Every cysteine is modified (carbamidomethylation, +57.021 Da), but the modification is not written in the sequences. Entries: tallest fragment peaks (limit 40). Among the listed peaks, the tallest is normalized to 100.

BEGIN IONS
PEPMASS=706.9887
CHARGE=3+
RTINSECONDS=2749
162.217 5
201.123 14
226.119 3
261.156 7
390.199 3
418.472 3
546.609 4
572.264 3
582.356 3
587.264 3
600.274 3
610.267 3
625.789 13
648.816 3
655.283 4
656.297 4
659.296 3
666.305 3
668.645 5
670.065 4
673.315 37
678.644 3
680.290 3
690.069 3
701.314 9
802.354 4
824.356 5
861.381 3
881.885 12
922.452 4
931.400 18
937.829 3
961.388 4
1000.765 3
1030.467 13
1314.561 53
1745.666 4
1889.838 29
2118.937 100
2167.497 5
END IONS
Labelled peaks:
parent 2118.937
y_6 673.315
y_8 931.400
a_2 201.123
y_9 1030.467
y_15 2+ 881.885
y_12 2+ 701.314
y_2 261.156
y_17 3+ 668.645
y_14 2+ 824.356
y_7 802.354
y_6-NH3 656.297
b_8 961.388
b_11 2+ 659.296
y_3 390.199
b_5 587.264
First choice: DLKDDMQDKVEEPGEENK
Chance of being right: 99%
Mods: none; Elemental formula: C86H139N23O37S; Precursor error: +0.9 ppm; Matched intensity: 59%; Backbone bonds with an ion: 12 of 17; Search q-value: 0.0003; Protein match: Neurofilament medium polypeptide isoform X1 (LOC113057172, A0A6P6L9L5); Position in protein: 534-551

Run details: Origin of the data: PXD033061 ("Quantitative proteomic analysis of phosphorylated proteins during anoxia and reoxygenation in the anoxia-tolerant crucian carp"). Organism(s): Carassius carassius. The digestion used trypsin. Run on Q Exactive.